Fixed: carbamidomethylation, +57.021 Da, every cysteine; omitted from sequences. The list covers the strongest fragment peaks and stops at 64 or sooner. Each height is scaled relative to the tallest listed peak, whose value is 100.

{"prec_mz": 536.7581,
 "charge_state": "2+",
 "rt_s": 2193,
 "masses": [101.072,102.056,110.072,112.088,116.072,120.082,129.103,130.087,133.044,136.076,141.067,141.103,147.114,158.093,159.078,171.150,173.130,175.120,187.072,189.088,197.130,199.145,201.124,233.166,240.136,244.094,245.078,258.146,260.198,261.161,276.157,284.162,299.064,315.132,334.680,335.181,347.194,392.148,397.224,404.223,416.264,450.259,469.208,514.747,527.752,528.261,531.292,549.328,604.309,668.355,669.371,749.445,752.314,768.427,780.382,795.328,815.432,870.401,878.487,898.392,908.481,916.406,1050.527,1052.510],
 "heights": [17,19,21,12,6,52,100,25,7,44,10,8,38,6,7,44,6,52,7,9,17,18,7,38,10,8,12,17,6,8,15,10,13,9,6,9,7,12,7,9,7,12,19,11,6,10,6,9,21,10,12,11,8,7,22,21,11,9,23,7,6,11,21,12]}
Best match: FIADAETQR with a sodium ion in place of a proton (+21.982 Da); the site is not settled
Est. probability: 90%
Taxon: Candida albicans
Peak assignments:
mz,ion
101.072,Q immonium
102.056,E immonium
112.088,R-NH3 immonium
120.082,F immonium
158.093,y1-NH3
175.120,y1
233.166,a2
261.161,b2
404.223,y3
469.208,b4
527.752,precursor-H2O^2
604.309,y5
795.328,y7-NH3
870.401,a8
898.392,b8

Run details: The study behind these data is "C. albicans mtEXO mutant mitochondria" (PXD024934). This sample is of Candida albicans origin. Sample conditions: material: isolated mitochondria; extract: FASP trypsin digest. Digestion was done with trypsin. Spectra from LTQ Orbitrap Elite, fragmentation method HCD.